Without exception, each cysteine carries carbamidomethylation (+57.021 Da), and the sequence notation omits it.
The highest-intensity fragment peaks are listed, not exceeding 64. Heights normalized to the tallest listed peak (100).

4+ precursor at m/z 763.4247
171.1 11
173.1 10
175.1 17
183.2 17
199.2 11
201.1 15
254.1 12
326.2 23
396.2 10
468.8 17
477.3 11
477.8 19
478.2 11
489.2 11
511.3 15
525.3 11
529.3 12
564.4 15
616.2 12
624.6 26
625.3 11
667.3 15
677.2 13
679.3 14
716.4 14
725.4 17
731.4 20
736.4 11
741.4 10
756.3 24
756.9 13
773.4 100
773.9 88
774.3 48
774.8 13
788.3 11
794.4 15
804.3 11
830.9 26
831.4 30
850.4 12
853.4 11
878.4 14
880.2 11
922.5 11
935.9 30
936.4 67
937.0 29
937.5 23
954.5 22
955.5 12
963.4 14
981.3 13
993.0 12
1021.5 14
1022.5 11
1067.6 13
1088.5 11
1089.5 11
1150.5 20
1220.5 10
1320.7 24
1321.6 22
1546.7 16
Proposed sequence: ISSKPVIQTLLPLDPQGLEVKDDEIFR
How sure: 99%
Not ruled out: none
Modifications: none; Chemical formula: C138H228N34O43; Theoretical neutral mass: 3049.6700 Da; Explained intensity: 46%; Backbone bonds with an ion: 17 of 26; Source protein: ATP synthase gamma chain (atpG, Q112Z7); Observed mass: 3049.670 Da; Residues whose order the peaks leave open: I1-S2, S3-V6, P12-L13, P15-Q16, G17-L18, E24-F26
Interpreted peaks: 175.1 y1; 564.4 y4; 679.3 y5; 794.4 y6; 922.5 y7; 1021.5 y8; 511.3 y8²⁺; 1150.5 y9; 1320.7 y11; 773.4 y13²⁺; 831.4 y14²⁺; 936.4 y16²⁺; 624.6 y16³⁺; 993.0 y17²⁺; 1220.5 y21²⁺; 201.1 b2; 725.4 b7; 853.4 b8; 954.5 b9; 477.8 b9²⁺; 1067.6 b10; 183.2 b2-H2O; 173.1 a2; 955.5 b9 iso1; 1022.5 y8 iso1; 1321.6 y11 iso1

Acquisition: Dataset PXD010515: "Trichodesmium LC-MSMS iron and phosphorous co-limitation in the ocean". Source species: Trichodesmium erythraeum IMS101. Recorded for this sample: strain: IMS101. enzyme=trypsin. The mass spectrometer was Orbitrap Fusion. Fragments were measured at unit resolution, so match them within 0.5 m/z.